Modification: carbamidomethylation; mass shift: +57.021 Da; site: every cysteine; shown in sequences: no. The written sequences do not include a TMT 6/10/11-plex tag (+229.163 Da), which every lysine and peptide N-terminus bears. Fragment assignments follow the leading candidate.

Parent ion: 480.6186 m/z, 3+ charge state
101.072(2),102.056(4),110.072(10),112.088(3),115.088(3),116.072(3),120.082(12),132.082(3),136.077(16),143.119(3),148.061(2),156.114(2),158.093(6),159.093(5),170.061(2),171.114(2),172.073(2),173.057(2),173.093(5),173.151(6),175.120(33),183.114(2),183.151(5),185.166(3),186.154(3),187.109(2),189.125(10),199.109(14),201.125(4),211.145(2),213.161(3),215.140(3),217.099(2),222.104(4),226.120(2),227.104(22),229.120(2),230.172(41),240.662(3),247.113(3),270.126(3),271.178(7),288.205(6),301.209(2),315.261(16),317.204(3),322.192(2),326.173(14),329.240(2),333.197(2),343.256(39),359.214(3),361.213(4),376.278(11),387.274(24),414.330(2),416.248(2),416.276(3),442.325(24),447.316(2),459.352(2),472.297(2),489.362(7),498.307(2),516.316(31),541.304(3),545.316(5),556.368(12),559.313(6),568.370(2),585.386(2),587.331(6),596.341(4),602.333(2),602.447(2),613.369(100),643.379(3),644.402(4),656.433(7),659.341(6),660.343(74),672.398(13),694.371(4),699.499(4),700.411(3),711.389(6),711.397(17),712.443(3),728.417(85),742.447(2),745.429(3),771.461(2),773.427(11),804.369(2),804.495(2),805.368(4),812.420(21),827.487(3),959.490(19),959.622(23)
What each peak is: y(1)+ +R at 175.120 | y(2)+ +L at 288.205 | y(3)+ +V at 387.274 | y(4)+ +E at 516.316 | y(5)+ +P at 613.369 | y(6)+ +V at 712.443 | b(1)+ +I at 343.256 | b(2)+ +V at 442.325 | b(3)+ +N at 556.368 | b(5)+ +GD at 728.417 | b(6)+ +V at 827.487 | y(1)-NH3+ at 158.093 | y(2)-NH3+ at 271.178 | y(4)-H2O+ at 498.307 | y(5)-NH3+ at 596.341 | b(5)-NH3+ at 711.389 | a(1)+ at 315.261 | a(2)+ at 414.330 | internal NG at 172.073 | internal GD at 173.057 | internal VL-CO at 185.166 | internal PE-CO at 199.109 | internal EV-CO at 201.125 | internal VL at 213.161 | internal PE at 227.104 | internal EV at 229.120 | internal VPE at 326.173 | imm(E) at 102.056 | imm(R-NH3) at 112.088 | whole tag at 230.172
Likeliest peptide: IVNGDVPEVLR (0.99)
Elemental formula: C61[13C]4H111N16[15N]O19
Matched intensity: 55%
Bond coverage: 9 of 10
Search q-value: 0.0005
From protein: ATP-dependent Clp protease ATP-binding subunit (clpC2, Q0K1F3)
Residues: 309-319
Taxon: Cupriavidus necator
Order not shown by the fragments: G4-D5

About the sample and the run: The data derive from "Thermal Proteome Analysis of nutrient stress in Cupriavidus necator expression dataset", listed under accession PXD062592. Organism(s): Cupriavidus necator H16. Recorded for this sample: strain: H16; material: cells. Digest: trypsin. Instrument of acquisition: Q Exactive. Where isotope peaks gave a fragment's charge, it was converted to its singly charged m/z.